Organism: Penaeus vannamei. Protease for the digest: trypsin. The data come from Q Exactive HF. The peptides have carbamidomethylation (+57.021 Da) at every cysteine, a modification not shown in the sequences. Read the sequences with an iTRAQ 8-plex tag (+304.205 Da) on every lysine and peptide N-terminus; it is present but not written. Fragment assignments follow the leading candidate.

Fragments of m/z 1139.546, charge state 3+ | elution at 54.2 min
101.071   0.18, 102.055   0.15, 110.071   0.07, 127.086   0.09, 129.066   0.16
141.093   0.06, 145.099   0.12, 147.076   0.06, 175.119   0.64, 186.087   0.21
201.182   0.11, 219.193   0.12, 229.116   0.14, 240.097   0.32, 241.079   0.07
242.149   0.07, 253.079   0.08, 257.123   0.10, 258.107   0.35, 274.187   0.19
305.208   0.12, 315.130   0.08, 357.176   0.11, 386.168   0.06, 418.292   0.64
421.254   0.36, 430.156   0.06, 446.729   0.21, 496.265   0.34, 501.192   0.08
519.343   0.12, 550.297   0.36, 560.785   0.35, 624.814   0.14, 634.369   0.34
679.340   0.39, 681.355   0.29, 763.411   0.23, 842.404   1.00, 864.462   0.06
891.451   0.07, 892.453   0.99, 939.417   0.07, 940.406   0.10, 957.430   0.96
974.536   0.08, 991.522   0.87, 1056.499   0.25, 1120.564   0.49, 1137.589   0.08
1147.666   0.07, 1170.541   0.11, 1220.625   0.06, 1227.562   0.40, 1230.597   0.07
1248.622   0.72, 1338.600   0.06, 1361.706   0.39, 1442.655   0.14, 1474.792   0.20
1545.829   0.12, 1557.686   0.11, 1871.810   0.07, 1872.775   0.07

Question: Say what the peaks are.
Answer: {"y1": 175.119, "y2": 274.187, "y3": 421.254, "y4": 550.297, "y5": 679.340, "y6": 842.404, "y7": 957.430, "y8": 1056.499, "y9": 1170.541, "y10": 1227.562, "y12": 1442.655, "y13": 1557.686, "y16": 1871.810, "b1": 418.292, "b2": 519.343, "b3": 634.369, "b4": 763.411, "b5": 892.453, "b6": 991.522, "b7": 1120.564, "b8": 1248.622, "b9": 1361.706, "b10": 1474.792, "b11": 1545.829, "y7-H2O": 939.417, "y7-NH3": 940.406, "y11-NH3": 1338.600, "a5": 864.462, "a8": 1220.625, "internal-AG": 129.066, "internal-GQ": 186.087, "internal-EV": 229.116, "internal-EQ-H2O": 240.097, "internal-QL": 242.149, "internal-AGQ": 257.123, "internal-EQ": 258.107, "internal-GQE": 315.130, "internal-VEQ": 357.176, "internal-AGQE": 386.168, "internal-GQED": 430.156, "Q immonium": 101.071, "E immonium": 102.055}

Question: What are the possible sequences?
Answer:
  LTDEEVEQLLAGQEDSQGNVN[Deamidated]YEEFVR (confidence 99%)

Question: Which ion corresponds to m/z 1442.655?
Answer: Ion: y12. m/z: 1442.655. Corresponds to the last 12 residues (SQGNVNYEEFVR), charge 1+.

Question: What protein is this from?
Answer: Myosin-2 essential light chain (C7M84_005324, A0A3R7PSX2), residues 47 to 73.

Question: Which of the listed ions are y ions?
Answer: y1, y2, y3, y4, y5, y6, y7, y8, y9, y10, y12, y13 and y16.